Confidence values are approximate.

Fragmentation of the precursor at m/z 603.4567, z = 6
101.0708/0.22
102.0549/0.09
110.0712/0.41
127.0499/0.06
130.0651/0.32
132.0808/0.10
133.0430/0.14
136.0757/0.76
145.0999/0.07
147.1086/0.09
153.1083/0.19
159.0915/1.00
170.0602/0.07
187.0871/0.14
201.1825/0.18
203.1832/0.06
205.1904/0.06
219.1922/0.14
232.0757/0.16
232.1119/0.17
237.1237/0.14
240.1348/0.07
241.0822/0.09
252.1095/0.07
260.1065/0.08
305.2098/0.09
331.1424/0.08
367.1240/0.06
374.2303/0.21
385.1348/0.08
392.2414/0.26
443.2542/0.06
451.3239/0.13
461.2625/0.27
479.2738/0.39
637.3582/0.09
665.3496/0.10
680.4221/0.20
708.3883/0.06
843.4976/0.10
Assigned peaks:
- y1 +K(itraq8), 451.3239
- y3 +TQ, 680.4221
- y4 +Y, 843.4976
- y9^2+, 708.3883
- b1 +(itraq8)-S, 392.2414
- b2 +S, 479.2738
- b3 +W, 665.3496
- b2-18, 461.2625
- a3, 637.3582
- int(AC(cam)), 232.0757
- int(C(cam)V-28), 232.1119
- int(HN), 252.1095
- int(C(cam)V), 260.1065
- int(AC(cam)V), 331.1424
- immonium Q, 101.0708
- immonium E, 102.0549
- immonium H, 110.0712
- immonium C(cam), 133.0430
- immonium Y, 136.0757
- immonium W, 159.0915
- whole tag, 305.2098
Potential peptides:
#1 (itraq8)-SSWQEGDTYAC(cam)VVM(ox)HEALHNHYTQK(itraq8)	90%
PTMs: an iTRAQ 8-plex tag on the N-terminus, carbamidomethylation on C11, oxidation on M14 and an iTRAQ 8-plex tag on K25
Molecular formula: C143[13C]14H235N43[15N]2O49S2
Explained intensity: 69%
Residues the ladder does not order: Q4-E16, A17-H21, T23-Q24

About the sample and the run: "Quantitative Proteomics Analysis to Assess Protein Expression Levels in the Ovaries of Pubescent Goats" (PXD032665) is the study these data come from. The analysed material came from Capra hircus. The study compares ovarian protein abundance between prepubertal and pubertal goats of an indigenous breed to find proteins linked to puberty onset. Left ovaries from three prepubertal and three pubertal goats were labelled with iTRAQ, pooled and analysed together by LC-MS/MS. Conditions of this sample: strain: Anhui white goat; material: ovary; itraq mix: prepubertal and pubertal ovaries. Digest: trypsin. MS instrument: Q Exactive HF.